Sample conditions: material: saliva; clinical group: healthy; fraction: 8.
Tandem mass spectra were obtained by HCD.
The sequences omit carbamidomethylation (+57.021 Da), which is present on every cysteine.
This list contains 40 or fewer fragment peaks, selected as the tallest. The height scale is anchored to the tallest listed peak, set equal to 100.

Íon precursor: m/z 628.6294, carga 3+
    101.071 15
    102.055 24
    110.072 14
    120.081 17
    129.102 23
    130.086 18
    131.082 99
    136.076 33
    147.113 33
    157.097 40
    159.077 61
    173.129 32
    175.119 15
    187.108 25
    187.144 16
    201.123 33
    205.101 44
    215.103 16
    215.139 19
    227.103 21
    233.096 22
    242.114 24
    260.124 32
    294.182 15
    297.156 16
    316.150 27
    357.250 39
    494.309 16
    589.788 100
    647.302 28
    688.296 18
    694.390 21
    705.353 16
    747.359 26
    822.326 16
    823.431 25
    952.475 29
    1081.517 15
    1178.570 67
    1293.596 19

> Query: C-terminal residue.
The residue is lysine (K).

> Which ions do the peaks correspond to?
102.06 = Imm-E | 110.07 = Imm-H | 129.10 = y1-H2O | 130.09 = y1-NH3 | 131.08 = a2 | 147.11 = y1 | 159.08 = b2 | 173.13 = internal-SL-CO | 201.12 = internal-SL | 205.10 = internal-TM-CO | 227.10 = internal-PE | 233.10 = internal-TM | 242.11 = b3-H2O | 260.12 = b3 | 316.15 = internal-SLD | 357.25 = y3 | 494.31 = y4 | 589.79 = y10++ | 647.30 = y11++ | 688.30 = b7-H2O | 694.39 = y6 | 747.36 = y13++ | 823.43 = y7 | 952.48 = y8 | 1081.52 = y9 | 1178.57 = y10 | 1293.60 = y11

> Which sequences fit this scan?
SATMSLDPEEEAEHPIK, 99%

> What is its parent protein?
Protein-glutamine gamma-glutamyltransferase E (TGM3, Q08188), residues 538 to 554.

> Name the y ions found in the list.
y1, y3, y4, y6, y7, y8, y9, y10, y11 and y13.

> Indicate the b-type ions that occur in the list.
b2 and b3.